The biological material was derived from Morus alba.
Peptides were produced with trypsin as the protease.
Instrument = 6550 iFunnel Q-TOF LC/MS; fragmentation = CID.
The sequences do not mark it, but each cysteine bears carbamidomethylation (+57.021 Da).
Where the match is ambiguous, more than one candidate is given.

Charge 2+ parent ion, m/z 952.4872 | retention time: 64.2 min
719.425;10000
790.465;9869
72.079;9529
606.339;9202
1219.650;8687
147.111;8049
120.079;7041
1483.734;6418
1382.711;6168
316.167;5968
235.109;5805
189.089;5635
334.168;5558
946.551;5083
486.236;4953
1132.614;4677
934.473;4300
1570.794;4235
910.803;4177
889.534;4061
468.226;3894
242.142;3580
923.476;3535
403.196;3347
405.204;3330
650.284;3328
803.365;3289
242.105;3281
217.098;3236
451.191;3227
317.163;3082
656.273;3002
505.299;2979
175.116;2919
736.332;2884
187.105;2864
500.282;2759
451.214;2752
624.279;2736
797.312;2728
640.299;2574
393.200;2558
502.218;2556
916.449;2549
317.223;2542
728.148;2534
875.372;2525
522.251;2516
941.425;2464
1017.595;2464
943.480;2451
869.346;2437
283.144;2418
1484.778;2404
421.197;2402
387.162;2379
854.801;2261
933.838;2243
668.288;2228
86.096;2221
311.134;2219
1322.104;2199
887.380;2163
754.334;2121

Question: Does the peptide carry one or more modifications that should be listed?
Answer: No.

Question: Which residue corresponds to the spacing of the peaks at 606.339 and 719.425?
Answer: Spacing 113.086 -> leucine or isoleucine (L/I), residue mass 113.084.

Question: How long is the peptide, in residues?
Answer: Residues: 19.

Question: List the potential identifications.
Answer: FSVSTYSDAGVALTSTAVK (99%)

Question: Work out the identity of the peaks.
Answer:
y7: 719.43
y8: 790.47
immonium V: 72.08
y6: 606.34
y13: 1219.65
y1: 147.11
immonium F: 120.08
y14: 1382.71
b3-H2O: 316.17
b2: 235.11
y10: 946.55
y12: 1132.61
y16: 1570.79
y9: 889.53
b4-H2O: 403.20
b2-H2O: 217.10
y5: 505.30
VSTY internal: 451.21
y3: 317.22
b5: 522.25
y11: 1017.60
precursor-H2O++: 943.48
immonium L/I: 86.10
b8: 887.38
b7-H2O: 754.33

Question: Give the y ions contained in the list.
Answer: y1, y3, y5, y6, y7, y8, y9, y10, y11, y12, y13, y14 and y16.

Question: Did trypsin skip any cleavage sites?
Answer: Zero missed sites.

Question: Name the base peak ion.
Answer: m/z 719.425, ion y7, the last 7 residues (LTSTAVK), charge 1+.

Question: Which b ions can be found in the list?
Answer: b2, b5 and b8.